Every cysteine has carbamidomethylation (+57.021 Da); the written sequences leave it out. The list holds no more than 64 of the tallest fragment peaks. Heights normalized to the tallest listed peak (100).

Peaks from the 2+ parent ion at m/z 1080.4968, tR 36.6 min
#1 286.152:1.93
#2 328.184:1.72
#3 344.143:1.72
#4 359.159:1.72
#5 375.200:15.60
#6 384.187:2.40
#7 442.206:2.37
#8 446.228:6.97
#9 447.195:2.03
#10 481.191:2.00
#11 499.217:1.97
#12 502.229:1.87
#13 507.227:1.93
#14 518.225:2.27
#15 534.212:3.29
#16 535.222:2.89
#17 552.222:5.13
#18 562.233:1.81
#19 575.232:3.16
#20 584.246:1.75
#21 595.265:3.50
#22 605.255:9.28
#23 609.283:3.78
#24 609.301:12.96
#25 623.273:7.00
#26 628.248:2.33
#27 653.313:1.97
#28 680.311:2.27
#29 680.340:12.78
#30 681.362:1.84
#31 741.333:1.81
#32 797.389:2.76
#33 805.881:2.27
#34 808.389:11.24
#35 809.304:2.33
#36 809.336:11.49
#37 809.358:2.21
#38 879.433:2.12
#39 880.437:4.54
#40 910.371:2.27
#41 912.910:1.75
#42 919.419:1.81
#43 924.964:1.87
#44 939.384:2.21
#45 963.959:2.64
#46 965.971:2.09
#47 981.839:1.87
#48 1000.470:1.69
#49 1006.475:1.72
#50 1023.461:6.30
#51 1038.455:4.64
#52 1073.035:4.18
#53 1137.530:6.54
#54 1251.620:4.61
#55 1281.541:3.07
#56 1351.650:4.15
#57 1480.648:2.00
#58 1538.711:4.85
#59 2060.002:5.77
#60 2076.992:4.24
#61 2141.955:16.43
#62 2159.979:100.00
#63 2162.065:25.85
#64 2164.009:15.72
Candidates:
1. AYTDTAGQ[Deamidated]TLEEAQAYAAER	0.95
Mods: deamidation on Q8
Chemical formula: C91H138N24O37
Calculated monoisotopic mass: 2158.9655 Da
Backbone bonds with an ion: 12 of 19
Species: Caulobacter vibrioides
Precursor neutral mass: 2158.979 Da
Fragment ions: 375.200 is y3, 446.228 is y4, 609.301 is y5, 680.340 is y6, 808.389 is y7, 879.433 is y8, 1137.530 is y10, 1351.650 is y12, 912.910 is y17++, 552.222 is b5, 623.273 is b6, 809.336 is b8, 910.371 is b9, 1023.461 is b10, 1281.541 is b12, 1480.648 is b14, 286.152 is y2-H2O, 534.212 is b5-H2O, 605.255 is b6-H2O, 2159.979 is prec, 359.159 is internal-TAGQ[Deamidated], 481.191 is internal-YTDT

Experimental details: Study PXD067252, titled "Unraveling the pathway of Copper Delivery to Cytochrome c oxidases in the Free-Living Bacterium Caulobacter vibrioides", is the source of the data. Organism of origin: Caulobacter vibrioides NA1000. Recorded for this sample: strain: NA1000; material: whole cells. Peptides were generated by digestion with trypsin. The mass spectrometer was timsTOF Pro.